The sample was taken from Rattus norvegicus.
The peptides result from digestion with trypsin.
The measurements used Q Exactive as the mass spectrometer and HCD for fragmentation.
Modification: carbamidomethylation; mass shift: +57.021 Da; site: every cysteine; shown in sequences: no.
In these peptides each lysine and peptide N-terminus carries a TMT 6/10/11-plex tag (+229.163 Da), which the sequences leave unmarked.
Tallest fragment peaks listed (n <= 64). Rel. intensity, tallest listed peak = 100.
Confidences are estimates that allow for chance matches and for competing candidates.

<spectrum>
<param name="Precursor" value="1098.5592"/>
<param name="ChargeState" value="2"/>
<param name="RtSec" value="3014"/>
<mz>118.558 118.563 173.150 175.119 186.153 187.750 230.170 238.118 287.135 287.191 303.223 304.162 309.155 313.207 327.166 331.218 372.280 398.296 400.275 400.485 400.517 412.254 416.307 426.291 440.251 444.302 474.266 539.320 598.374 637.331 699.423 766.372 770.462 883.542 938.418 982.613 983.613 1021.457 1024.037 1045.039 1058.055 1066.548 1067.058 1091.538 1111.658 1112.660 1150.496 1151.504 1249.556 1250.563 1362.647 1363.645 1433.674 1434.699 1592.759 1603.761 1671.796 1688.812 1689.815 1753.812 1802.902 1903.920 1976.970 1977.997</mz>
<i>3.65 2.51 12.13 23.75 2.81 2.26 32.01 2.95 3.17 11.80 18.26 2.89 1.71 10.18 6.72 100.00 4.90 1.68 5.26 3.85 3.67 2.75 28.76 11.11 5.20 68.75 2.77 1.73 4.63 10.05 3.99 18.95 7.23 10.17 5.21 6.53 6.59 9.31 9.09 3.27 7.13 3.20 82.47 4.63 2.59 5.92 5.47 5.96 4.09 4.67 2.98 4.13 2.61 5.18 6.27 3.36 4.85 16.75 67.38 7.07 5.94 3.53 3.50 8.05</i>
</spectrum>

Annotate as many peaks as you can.
175.12 y1; 230.17 tag ion; 287.14 y2-NH3; 303.22 a1; 304.16 y2; 327.17 internal PGTA; 331.22 b1; 416.31 a2; 426.29 b2-H2O; 440.25 internal PGTAL; 444.30 b2; 474.27 y4; 539.32 internal PGTALV; 598.37 b4; 637.33 y5; 699.42 b5; 766.37 y6; 770.46 b6; 883.54 b7; 938.42 y8; 982.61 b8; 983.61 b8 iso1; 1021.46 y9-CH4SO; 1111.66 b9; 1150.50 y10-CH4SO; 1151.50 y10-CH4SO iso1; 1362.65 y12-CH4SO; 1363.65 y12-CH4SO iso1; 1688.81 y16-CH4SO

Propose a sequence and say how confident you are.
TIPGTALVEM(+15.99)GDEYAVER
Match confidence: 0.99